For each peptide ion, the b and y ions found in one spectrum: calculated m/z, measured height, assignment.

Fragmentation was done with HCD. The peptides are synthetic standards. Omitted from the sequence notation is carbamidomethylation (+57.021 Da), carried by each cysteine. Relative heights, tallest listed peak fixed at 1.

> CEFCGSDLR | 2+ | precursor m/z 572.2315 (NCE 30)
{175.119, 0.12}(y(1))  {288.203, 0.64}(y(2))  {290.081, 0.62}(b(2))
{354.161, 0.02}(y(6)^2+)  {403.230, 0.02}(y(3))  {427.695, 0.02}(y(7)^2+)
{437.149, 0.22}(b(3))  {490.262, 0.05}(y(4))  {547.283, 0.54}(y(5))
{707.314, 0.58}(y(6))  {854.383, 1.00}(y(7))  {983.425, 0.11}(y(8))

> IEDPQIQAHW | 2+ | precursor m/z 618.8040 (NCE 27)
{205.097, 0.10}(y(1))  {243.134, 0.53}(b(2))  {342.156, 0.14}(y(2))
{358.161, 0.43}(b(3))  {391.701, 0.02}(y(6)^2+)  {413.193, 0.12}(y(3))
{440.227, 0.64}(y(7)^2+)  {497.741, 0.32}(y(8)^2+)  {516.759, 0.01}(b(9)^2+)
{541.252, 0.24}(y(4))  {562.262, 0.02}(y(9)^2+)  {583.272, 0.05}(b(5))
{654.336, 0.20}(y(5))  {696.356, 0.07}(b(6))  {782.394, 0.10}(y(6))
{824.415, 0.02}(b(7))  {879.447, 1.00}(y(7))  {895.452, 0.02}(b(8))
{994.474, 0.86}(y(8))  {1032.511, 0.02}(b(9))  {1123.517, 0.23}(y(9))

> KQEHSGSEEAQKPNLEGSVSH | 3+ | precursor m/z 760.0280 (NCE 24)
{156.077, 0.25}(y(1))  {670.315, 0.50}(b(12)^2+)  {754.348, 1.00}(b(7))
{939.453, 0.50}(y(9))  {1062.004, 0.25}(b(20)^2+)

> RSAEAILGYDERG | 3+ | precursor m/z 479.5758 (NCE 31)
{232.140, 0.05}(y(2))  {258.132, 0.01}(b(5)^2+)  {314.674, 0.01}(b(6)^2+)
{315.178, 0.02}(b(3))  {320.140, 0.04}(y(5)^2+)  {361.183, 0.44}(y(3))
{405.193, 0.03}(y(7)^2+)  {444.220, 0.19}(b(4))  {476.210, 0.23}(y(4))
{515.257, 0.85}(b(5))  {628.341, 0.95}(b(6))  {639.273, 0.20}(y(5))
{696.295, 1.00}(y(6))  {741.425, 0.05}(b(7))  {798.447, 0.07}(b(8))
{809.379, 0.30}(y(7))

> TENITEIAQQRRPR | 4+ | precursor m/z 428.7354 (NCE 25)
{231.098, 0.28}(b(2))  {342.209, 0.05}(y(8)^3+)  {345.140, 0.04}(b(3))
{385.223, 0.04}(y(9)^3+)  {418.906, 0.34}(y(10)^3+)  {420.749, 0.02}(y(6)^2+)
{456.268, 0.10}(y(7)^2+)  {456.600, 0.24}(y(11)^3+)  {458.225, 0.02}(b(4))
{494.615, 0.89}(y(12)^3+)  {512.810, 0.14}(y(8)^2+)  {537.629, 0.26}(y(13)^3+)
{577.331, 0.22}(y(9)^2+)  {627.855, 1.00}(y(10)^2+)  {684.397, 0.07}(y(11)^2+)

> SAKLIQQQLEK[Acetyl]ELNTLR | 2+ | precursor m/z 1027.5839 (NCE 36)
{159.076, 0.04}(b(2))  {175.119, 0.17}(y(1))  {287.171, 0.27}(b(3))
{400.255, 1.00}(b(4))  {503.294, 0.09}(y(4))  {513.340, 0.17}(b(5))
{616.378, 0.24}(y(5))  {641.398, 0.05}(b(6))  {745.420, 0.23}(y(6))
{915.526, 0.33}(y(7))  {1044.568, 0.34}(y(8))  {1157.652, 0.27}(y(9))
{1285.711, 0.23}(y(10))  {1413.770, 0.24}(y(11))  {1541.828, 0.54}(y(12))
{1654.912, 0.27}(y(13))

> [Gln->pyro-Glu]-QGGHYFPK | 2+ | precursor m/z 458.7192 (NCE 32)
{147.113, 0.37}(y(1))  {169.061, 0.02}(b(2))  {244.166, 0.90}(y(2))
{346.182, 0.13}(y(5)^2+)  {363.141, 0.76}(b(4))  {374.692, 0.05}(y(6)^2+)
{391.234, 0.20}(y(3))  {403.203, 0.03}(y(7)^2+)  {526.204, 1.00}(b(5))
{554.297, 0.17}(y(4))  {673.273, 0.75}(b(6))  {770.326, 0.03}(b(7))

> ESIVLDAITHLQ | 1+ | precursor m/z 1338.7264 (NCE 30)
{260.160, 0.19}(y(2))  {330.166, 0.23}(b(3))  {397.219, 0.97}(y(3))
{429.234, 0.15}(b(4))  {498.267, 1.00}(y(4))  {611.351, 0.19}(y(5))
{657.345, 0.18}(b(6))  {682.388, 0.27}(y(6))  {728.383, 0.40}(b(7))
{797.415, 0.21}(y(7))  {910.499, 0.22}(y(8))  {942.514, 0.27}(b(9))
{1079.573, 0.37}(b(10))  {1192.657, 0.50}(b(11))

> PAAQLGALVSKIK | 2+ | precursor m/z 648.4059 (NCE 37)
{147.113, 0.29}(y(1))  {169.097, 1.00}(b(2))  {240.134, 0.72}(b(3))
{260.197, 0.23}(y(2))  {368.193, 0.75}(b(4))  {388.292, 0.20}(y(3))
{475.324, 0.43}(y(4))  {481.277, 0.11}(b(5))  {564.361, 0.03}(y(11)^2+)
{574.392, 0.20}(y(5))  {599.880, 0.05}(y(12)^2+)  {609.336, 0.18}(b(7))
{687.476, 0.14}(y(6))  {722.420, 0.17}(b(8))  {758.513, 0.13}(y(7))
{815.535, 0.79}(y(8))  {821.488, 0.07}(b(9))  {928.619, 0.53}(y(9))
{1056.678, 0.13}(y(10))  {1127.715, 0.27}(y(11))  {1198.752, 0.16}(y(12))

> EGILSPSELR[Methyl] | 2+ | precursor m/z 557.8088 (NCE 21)
{187.071, 0.09}(b(2))  {189.135, 0.02}(y(1))  {300.155, 0.35}(b(3))
{302.219, 0.02}(y(2))  {308.177, 0.04}(y(5)^2+)  {351.693, 0.04}(y(6)^2+)
{408.235, 0.05}(y(7)^2+)  {413.239, 0.14}(b(4))  {464.777, 0.05}(y(8)^2+)
{493.287, 0.01}(y(9)^2+)  {500.271, 0.16}(b(5))  {518.293, 0.02}(y(4))
{615.346, 1.00}(y(5))  {702.378, 0.79}(y(6))  {815.462, 0.46}(y(7))
{928.546, 0.01}(y(8))

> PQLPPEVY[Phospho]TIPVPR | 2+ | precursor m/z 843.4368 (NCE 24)
{226.119, 0.22}(b(2))  {272.172, 0.06}(y(2))  {339.203, 0.51}(b(3))
{436.255, 0.02}(b(4))  {468.293, 0.08}(y(4))  {581.377, 0.01}(y(5))
{625.813, 0.01}(y(10)^2+)  {662.351, 0.02}(b(6))  {674.339, 1.00}(y(11)^2+)
{730.881, 0.17}(y(12)^2+)  {761.419, 0.02}(b(7))  {794.910, 0.01}(y(13)^2+)
{925.454, 0.03}(y(7))  {1024.523, 0.02}(y(8))  {1153.565, 0.01}(y(9))
{1218.581, 0.04}(b(10))  {1250.618, 0.07}(y(10))  {1347.671, 0.60}(y(11))
{1414.702, 0.02}(b(12))  {1460.755, 0.05}(y(12))

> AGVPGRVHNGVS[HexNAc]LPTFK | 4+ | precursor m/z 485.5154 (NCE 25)
{129.066, 0.06}(b(2))  {147.113, 0.35}(y(1))  {228.134, 1.00}(b(3))
{294.181, 0.18}(y(2))  {387.722, 0.25}(b(8)^2+)  {395.229, 0.06}(y(3))
{444.744, 0.32}(b(9)^2+)  {473.254, 0.45}(b(10)^2+)  {492.282, 0.66}(y(4))
{522.789, 0.38}(b(11)^2+)  {571.309, 0.26}(y(14)^3+)  {605.366, 0.09}(y(5))
{623.339, 0.25}(y(16)^3+)  {774.437, 0.23}(b(8))  {856.460, 0.34}(y(14)^2+)